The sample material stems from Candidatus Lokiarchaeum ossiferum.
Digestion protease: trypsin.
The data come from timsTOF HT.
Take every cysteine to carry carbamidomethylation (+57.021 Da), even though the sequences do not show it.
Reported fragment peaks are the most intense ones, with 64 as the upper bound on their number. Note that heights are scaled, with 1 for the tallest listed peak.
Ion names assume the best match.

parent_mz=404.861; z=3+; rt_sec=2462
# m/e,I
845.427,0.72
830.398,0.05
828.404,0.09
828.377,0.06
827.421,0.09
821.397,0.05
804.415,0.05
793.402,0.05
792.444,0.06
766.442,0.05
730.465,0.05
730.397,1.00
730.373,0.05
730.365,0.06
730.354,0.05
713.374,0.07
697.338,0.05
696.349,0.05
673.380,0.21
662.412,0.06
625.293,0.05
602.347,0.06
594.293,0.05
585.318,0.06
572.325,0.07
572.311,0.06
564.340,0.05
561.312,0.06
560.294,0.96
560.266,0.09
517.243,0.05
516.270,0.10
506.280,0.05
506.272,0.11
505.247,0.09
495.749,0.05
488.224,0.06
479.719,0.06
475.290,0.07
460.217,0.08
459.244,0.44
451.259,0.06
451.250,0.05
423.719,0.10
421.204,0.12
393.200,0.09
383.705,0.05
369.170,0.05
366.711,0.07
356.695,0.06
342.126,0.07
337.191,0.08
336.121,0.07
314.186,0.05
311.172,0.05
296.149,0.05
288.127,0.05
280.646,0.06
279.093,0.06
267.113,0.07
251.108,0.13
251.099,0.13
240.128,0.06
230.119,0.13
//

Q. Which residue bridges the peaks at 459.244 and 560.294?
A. The two peaks differ by 101.050; this matches threonine (T), residue mass 101.048.

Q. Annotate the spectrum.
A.
y3: 459.244
y4: 560.294
y4 2+: 280.646
y5: 673.380
y5 2+: 337.191
y6: 730.397
y7: 845.427
y6-NH3: 713.374
y6-H2O 2+: 356.695
y7-H2O: 827.421
y7-NH3: 828.404
y8-H2O 2+: 495.749
int(YDG): 336.121

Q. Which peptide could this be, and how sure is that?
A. GFYDGLTFHR
Match confidence: very strong